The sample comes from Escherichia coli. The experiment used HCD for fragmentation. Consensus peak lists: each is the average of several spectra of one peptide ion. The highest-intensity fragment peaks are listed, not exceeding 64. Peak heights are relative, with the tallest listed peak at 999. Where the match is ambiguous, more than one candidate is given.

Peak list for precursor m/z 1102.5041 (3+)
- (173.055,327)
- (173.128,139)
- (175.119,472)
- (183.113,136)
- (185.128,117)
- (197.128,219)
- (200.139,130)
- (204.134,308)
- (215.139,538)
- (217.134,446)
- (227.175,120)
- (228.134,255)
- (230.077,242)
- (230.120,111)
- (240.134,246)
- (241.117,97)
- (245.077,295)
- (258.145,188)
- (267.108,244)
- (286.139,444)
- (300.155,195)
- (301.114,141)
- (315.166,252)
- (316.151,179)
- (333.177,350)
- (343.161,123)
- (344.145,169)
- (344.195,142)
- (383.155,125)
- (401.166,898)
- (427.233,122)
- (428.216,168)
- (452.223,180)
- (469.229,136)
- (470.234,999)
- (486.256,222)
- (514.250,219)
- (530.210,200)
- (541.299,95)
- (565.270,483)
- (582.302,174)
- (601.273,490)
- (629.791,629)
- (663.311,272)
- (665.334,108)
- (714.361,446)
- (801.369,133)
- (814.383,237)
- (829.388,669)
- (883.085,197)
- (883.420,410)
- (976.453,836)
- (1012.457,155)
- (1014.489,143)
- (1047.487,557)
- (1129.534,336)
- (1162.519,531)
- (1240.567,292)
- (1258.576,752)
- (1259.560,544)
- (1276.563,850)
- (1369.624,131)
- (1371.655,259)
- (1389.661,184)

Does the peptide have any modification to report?
Yes. Mods: oxidation on M13.

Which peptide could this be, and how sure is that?
GDIDLEPFVTHTM(ox)SLDEINDAFDLMHEGK [secure, 99%]

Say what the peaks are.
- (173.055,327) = b2+
- (173.128,139) = unknown
- (175.119,472) = unknown
- (183.113,136) = unknown
- (185.128,117) = unknown
- (197.128,219) = unknown
- (200.139,130) = int IN-CO
- (204.134,308) = y2+
- (215.139,538) = unknown
- (217.134,446) = unknown
- (227.175,120) = unknown
- (228.134,255) = int IN
- (230.077,242) = int ND
- (230.120,111) = unknown
- (240.134,246) = unknown
- (241.117,97) = unknown
- (245.077,295) = int DE
- (258.145,188) = a3+
- (267.108,244) = int HE
- (286.139,444) = b3+
- (300.155,195) = unknown
- (301.114,141) = int NDA
- (315.166,252) = y3-H2O+
- (316.151,179) = y3-NH3+
- (333.177,350) = y3+
- (343.161,123) = int IND
- (344.145,169) = int DID
- (344.195,142) = int PFV
- (383.155,125) = b4-H2O+
- (401.166,898) = b4+
- (427.233,122) = unknown
- (428.216,168) = unknown
- (452.223,180) = y4-H2O+
- (469.229,136) = unknown
- (470.234,999) = y4+
- (486.256,222) = a5+
- (514.250,219) = b5+
- (530.210,200) = unknown
- (541.299,95) = unknown
- (565.270,483) = unknown
- (582.302,174) = int PFVTH
- (601.273,490) = y5+
- (629.791,629) = unknown
- (663.311,272) = unknown
- (665.334,108) = unknown
- (714.361,446) = y6+
- (801.369,133) = unknown
- (814.383,237) = unknown
- (829.388,669) = y7+
- (883.085,197) = unknown
- (883.420,410) = unknown
- (976.453,836) = y8+
- (1012.457,155) = unknown
- (1014.489,143) = unknown
- (1047.487,557) = y9+
- (1129.534,336) = unknown
- (1162.519,531) = y10+
- (1240.567,292) = unknown
- (1258.576,752) = unknown
- (1259.560,544) = unknown
- (1276.563,850) = y11+
- (1369.624,131) = unknown
- (1371.655,259) = unknown
- (1389.661,184) = unknown

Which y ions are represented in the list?
y2, y3, y4, y5, y6, y7, y8, y9, y10 and y11.